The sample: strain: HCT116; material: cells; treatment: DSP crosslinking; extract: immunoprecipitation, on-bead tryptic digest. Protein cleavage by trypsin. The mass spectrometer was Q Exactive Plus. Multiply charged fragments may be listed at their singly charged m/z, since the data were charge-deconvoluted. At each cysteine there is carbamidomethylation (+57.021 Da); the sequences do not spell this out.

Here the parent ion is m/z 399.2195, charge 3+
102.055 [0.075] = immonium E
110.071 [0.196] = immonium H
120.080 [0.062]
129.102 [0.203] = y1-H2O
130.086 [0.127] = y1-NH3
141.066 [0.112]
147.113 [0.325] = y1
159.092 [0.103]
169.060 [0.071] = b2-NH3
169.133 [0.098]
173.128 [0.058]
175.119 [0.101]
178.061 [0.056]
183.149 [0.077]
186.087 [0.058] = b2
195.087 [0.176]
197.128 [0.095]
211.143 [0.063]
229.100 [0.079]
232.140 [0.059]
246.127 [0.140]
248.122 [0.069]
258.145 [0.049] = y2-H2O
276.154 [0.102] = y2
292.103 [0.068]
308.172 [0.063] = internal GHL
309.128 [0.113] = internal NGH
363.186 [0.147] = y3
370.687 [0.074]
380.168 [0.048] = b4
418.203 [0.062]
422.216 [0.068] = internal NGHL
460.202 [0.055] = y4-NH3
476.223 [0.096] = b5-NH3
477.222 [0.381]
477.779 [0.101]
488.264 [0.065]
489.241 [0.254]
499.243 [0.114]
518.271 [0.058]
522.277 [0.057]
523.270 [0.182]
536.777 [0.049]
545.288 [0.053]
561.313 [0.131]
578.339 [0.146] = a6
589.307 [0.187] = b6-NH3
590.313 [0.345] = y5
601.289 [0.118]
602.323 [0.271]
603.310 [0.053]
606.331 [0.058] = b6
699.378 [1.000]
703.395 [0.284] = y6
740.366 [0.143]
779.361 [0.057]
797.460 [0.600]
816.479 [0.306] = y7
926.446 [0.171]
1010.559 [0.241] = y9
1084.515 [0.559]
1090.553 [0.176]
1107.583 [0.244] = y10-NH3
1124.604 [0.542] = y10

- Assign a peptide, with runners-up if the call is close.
  ANGHLLLNSEK
Confidence: 99%

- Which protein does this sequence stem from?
  Leucine--tRNA ligase, cytoplasmic (LARS1, Q9P2J5), residues 706 to 716.

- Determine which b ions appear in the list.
  b2, b4 and b6.

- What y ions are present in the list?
  y1, y2, y3, y5, y6, y7, y9 and y10.

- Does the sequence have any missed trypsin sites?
  None were missed.